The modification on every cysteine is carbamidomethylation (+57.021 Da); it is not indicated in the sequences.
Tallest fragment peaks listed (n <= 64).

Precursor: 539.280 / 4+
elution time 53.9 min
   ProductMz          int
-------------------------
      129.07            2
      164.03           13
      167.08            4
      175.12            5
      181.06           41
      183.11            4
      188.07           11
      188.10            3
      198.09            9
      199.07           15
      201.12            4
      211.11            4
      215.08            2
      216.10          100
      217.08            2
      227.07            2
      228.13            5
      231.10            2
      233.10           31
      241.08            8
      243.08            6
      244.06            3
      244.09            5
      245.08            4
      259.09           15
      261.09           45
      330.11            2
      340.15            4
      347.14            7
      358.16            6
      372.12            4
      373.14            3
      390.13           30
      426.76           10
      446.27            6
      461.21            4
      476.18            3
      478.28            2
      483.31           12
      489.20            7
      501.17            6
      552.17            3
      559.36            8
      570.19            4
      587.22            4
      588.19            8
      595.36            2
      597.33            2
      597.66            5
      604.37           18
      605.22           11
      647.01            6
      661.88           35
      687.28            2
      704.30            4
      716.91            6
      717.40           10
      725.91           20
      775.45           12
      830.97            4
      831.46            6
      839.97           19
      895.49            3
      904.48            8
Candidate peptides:
1. SQMEEVQDELIHRLTIGR - 99%
Mods: none
Calculated monoisotopic mass: 2153.0899 Da
Matched intensity: 82%
Bond coverage: 12 of 17
From protein: Epidermal growth factor receptor kinase substrate 8 (EPS8, Q12929)
Species: Homo sapiens
Residues whose order the peaks leave open: S1-Q2, E9-L10, H12-R13, T15-G17
Explained peaks: 175.12 = y1 | 188.10 = a2 | 198.09 = b2-H2O | 199.07 = b2-NH3 | 216.10 = b2 | 217.08 = internal DE-CO | 227.07 = internal DE-H2O | 228.13 = internal VQ | 231.10 = internal EE-CO | 233.10 = internal ME-CO | 241.08 = internal EE-H2O | 243.08 = internal ME-H2O | 244.09 = internal QD | 245.08 = internal DE | 259.09 = internal EE | 261.09 = internal ME | 330.11 = b3-NH3 | 340.15 = internal EEV-H2O | 347.14 = b3 | 358.16 = internal EEV | 372.12 = internal MEE-H2O | 373.14 = internal QDE | 390.13 = internal MEE | 426.76 = y7^2+ | 446.27 = y4 | 476.18 = b4 | 483.31 = y8^2+ | 489.20 = internal MEEV | 559.36 = y5 | 587.22 = b5-H2O | 588.19 = b5-NH3 | 595.36 = y10-H2O^2+ | 604.37 = y10^2+ | 605.22 = b5 | 647.01 = y16^3+ | 661.88 = y11^2+ | 687.28 = b6-NH3 | 704.30 = b6 | 716.91 = y12-H2O^2+ | 717.40 = y12-NH3^2+ | 725.91 = y12^2+ | 775.45 = y13^2+ | 830.97 = y14-H2O^2+ | 831.46 = y14-NH3^2+ | 839.97 = y14^2+ | 895.49 = y15-H2O^2+ | 904.48 = y15^2+

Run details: The biological material was derived from Homo sapiens. Digestion protease: trypsin. The experiment used HCD for fragmentation.